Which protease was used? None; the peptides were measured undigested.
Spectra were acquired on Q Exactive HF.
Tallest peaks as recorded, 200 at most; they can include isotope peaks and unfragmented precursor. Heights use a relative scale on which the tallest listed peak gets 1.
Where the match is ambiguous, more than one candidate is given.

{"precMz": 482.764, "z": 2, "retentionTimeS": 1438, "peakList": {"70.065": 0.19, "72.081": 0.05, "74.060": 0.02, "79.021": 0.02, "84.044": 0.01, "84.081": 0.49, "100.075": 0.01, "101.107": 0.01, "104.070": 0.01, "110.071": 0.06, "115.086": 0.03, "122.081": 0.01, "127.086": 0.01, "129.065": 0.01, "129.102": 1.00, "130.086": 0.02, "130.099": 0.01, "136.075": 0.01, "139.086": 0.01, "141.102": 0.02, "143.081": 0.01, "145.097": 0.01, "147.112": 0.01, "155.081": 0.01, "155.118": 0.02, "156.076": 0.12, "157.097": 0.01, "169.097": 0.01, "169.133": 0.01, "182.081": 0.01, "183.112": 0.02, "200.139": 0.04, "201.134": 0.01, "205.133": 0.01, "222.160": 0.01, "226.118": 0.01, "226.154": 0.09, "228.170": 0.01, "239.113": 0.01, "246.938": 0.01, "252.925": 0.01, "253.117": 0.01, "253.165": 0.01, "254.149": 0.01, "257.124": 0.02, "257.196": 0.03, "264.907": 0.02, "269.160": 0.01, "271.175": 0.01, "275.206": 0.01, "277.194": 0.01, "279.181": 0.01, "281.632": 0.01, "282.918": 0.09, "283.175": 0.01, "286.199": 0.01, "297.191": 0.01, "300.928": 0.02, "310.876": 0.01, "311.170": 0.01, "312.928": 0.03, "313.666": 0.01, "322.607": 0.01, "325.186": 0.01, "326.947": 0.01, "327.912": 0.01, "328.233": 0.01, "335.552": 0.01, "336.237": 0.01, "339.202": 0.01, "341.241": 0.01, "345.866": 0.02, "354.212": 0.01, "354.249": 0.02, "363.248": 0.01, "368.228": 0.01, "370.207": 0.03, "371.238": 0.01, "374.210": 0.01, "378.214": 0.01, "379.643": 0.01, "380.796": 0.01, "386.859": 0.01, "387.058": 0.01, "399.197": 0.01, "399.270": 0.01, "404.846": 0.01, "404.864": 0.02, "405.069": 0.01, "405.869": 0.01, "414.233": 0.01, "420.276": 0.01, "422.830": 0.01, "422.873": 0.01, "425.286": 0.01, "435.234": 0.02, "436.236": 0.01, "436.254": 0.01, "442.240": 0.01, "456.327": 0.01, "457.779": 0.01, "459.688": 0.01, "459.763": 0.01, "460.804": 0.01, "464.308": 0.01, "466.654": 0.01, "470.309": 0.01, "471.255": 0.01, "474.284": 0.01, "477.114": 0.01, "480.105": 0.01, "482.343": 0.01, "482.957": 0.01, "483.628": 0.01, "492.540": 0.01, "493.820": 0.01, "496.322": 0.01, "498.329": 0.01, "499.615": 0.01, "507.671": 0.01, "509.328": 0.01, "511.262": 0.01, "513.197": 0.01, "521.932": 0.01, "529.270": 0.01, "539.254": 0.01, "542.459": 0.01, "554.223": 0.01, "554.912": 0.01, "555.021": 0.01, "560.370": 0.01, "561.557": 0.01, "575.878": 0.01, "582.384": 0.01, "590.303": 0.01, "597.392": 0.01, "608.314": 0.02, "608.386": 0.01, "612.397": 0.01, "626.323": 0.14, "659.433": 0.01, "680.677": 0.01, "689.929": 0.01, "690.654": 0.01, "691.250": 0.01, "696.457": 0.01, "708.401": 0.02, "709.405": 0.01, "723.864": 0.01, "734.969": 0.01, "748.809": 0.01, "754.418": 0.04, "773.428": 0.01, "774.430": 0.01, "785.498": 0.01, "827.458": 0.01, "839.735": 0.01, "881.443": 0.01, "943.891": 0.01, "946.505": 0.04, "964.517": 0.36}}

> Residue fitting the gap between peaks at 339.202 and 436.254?
The separation is 97.052, consistent with proline (P) at residue mass 97.053.

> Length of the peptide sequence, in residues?
It contains 9 residues.

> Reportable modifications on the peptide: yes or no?
Yes. On the peptide: cyclisation to pyroglutamate on the N-terminus.

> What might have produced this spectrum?
[Gln->pyro-Glu]-QVKPSGKTH
Confidence: high, 99%

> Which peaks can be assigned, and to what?
70.07 is imm(P) | 72.08 is imm(V) | 74.06 is imm(T) | 84.04 is a_1 | 84.08 is imm(K-NH3) | 101.11 is imm(K) | 110.07 is imm(H) | 156.08 is y_1 | 183.11 is a_2 | 239.11 is y_2-H2O | 257.12 is y_2 | 313.67 is y_6 2+ | 339.20 is b_3 | 370.21 is internal-KPSG | 436.25 is b_4 | 442.24 is y_4 | 471.26 is internal-PSGKT | 511.26 is y_5-H2O | 529.27 is y_5 | 608.31 is y_6-H2O | 626.32 is y_6 | 708.40 is b_7 | 709.41 is b_7 13C | 754.42 is y_7 | 964.52 is prec

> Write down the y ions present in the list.
y1, y2, y4, y5, y6 and y7.

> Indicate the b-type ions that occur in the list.
b3, b4 and b7.

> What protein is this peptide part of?
Treacle protein (TCOF1, Q13428, Homo sapiens), residues 886 to 894.

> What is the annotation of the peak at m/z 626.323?
m/z 626.323, ion y_6, the last 6 residues (PSGKTH), charge 1+.